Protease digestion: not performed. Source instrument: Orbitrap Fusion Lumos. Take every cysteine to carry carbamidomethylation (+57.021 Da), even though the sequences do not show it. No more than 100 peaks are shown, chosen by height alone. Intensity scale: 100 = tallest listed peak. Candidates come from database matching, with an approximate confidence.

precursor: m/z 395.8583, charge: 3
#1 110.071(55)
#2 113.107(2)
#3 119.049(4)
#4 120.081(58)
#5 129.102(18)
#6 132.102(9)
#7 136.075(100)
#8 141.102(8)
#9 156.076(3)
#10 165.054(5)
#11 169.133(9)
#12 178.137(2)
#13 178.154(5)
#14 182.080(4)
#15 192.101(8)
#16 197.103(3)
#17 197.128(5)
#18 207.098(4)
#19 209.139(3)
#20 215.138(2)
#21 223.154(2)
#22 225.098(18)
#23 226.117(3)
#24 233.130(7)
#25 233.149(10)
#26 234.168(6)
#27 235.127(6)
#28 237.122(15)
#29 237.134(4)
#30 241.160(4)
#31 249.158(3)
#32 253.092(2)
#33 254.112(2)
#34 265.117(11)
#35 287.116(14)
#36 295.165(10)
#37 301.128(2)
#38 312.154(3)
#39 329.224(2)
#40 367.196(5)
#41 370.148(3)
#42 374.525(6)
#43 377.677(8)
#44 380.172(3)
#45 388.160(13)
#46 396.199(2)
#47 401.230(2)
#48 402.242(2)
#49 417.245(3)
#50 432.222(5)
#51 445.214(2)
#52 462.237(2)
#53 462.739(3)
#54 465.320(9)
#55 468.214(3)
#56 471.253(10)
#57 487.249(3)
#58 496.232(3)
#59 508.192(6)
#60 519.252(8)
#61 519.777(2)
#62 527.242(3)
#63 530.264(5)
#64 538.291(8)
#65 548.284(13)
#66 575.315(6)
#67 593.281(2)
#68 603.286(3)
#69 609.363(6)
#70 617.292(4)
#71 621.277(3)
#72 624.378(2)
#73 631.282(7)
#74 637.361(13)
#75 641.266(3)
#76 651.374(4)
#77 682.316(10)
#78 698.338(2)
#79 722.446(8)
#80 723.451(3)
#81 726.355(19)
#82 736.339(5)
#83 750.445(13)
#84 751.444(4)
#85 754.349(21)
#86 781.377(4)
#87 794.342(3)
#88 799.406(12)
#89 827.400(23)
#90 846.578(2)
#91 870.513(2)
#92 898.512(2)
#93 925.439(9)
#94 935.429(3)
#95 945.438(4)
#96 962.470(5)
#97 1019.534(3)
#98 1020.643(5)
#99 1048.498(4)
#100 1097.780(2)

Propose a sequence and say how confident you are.
  M(ox)LDKYSHYL (very strong, 99%)

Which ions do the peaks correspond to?
imm(H) 110.071 | y1 132.102 | imm(Y) 136.075 | b2-64 197.128 | a2 233.130 | y2 295.165 | b3-64 312.154 | int. YSH-18 370.148 | precursor-64^3 374.525 | b6^2 377.677 | int. YSH 388.160 | y3 432.222 | y4 519.252 | precursor^2 593.281 | y5 682.316 | b6-18 736.339 | b6 754.349 | b7-64 827.400 | y7 925.439

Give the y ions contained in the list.
y1, y2, y3, y4, y5 and y7.

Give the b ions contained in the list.
b6.

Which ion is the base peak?
At m/z 136.075 the ion is imm(Y), which denotes the immonium ion of tyrosine.